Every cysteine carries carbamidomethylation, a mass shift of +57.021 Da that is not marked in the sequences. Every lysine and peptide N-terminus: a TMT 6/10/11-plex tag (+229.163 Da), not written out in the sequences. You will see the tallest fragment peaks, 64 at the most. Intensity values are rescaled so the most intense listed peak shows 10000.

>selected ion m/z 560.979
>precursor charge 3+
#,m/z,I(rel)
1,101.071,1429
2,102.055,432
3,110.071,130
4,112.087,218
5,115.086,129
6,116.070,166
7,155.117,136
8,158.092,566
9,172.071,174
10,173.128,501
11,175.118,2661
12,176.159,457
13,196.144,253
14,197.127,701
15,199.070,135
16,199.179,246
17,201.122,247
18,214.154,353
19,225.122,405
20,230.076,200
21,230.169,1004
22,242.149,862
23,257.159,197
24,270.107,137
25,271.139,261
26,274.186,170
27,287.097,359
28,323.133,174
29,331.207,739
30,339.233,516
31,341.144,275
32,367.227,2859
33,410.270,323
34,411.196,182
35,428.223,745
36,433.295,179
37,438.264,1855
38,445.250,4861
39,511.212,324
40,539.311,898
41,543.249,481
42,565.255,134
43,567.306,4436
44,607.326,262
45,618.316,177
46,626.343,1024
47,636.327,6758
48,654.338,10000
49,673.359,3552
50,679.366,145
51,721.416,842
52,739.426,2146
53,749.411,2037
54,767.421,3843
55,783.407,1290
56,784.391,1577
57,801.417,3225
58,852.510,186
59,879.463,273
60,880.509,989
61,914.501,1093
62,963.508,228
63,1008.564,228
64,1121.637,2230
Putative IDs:
1) HAESLLQLDNGVR: 0.99
Modified residues: only the fixed ones; Chemical formula: C69[13C]4H122N21[15N]O23; Theoretical neutral mass: 1679.9158 Da; Bonds covered: 12 of 12; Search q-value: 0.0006; From protein: Ubiquitin carboxyl-terminal hydrolase (NEMVEDRAFT_v1g78936, A7REZ3); Order taken from the database: none
Peak labels: immonium Q 101.071, immonium E 102.055, immonium H 110.071, immonium R-17 112.087, y1-17 158.092, int NG 172.071, int SL-28 173.128, y1 175.118, int SL 201.122, int LQ-28 214.154, int DN 230.076, cleaved tag 230.169, int LQ 242.149, y2-17 257.159, int NGV 271.139, y2 274.186, int DNG 287.097, y3 331.207, a1 339.233, b1 367.227, a2 410.270, y4-17 428.223, b2 438.264, y4 445.250, a3 539.311, y5-17 543.249, b3 567.306, a4 626.343, b4-18 636.327, b4 654.338, y6 673.359, a5 739.426, b5-18 749.411, b5 767.421, y7-18 783.407, y7-17 784.391, y7 801.417, a6 852.510, b6 880.509, y8 914.501, b7 1008.564, b8 1121.637

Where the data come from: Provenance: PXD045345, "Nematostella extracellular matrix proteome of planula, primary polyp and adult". The analysed material came from Nematostella vectensis. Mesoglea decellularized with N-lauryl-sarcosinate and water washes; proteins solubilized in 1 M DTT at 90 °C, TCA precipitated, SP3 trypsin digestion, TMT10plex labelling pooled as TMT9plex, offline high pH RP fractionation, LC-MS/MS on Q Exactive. Sample conditions: material: decellularized mesoglea (extracellular matrix). Cleavage enzyme: trypsin. Recorded on Q Exactive.